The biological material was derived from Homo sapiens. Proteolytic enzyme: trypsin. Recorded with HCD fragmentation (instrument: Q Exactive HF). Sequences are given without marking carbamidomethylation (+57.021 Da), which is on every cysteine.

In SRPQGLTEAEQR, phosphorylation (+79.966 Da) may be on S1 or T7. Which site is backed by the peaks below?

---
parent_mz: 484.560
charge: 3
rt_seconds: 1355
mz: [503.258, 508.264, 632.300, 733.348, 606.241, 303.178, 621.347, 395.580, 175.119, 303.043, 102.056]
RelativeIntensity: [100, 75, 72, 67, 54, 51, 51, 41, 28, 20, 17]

S1 bears the modification, and the peptide is S(+79.97)RPQGLTEAEQR. A modification at S1 accounts for b(5) at 606.241 and y(6) at 733.348, whereas one at T7 does not.

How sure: 0.99
Peak annotations: immonium E at 102.06, y(1) at 175.12, y(2) at 303.18, y(4) at 503.26, b(5)-H3PO4 at 508.26, b(5) at 606.24, b(6)-H3PO4 at 621.35, y(5) at 632.30, y(6) at 733.35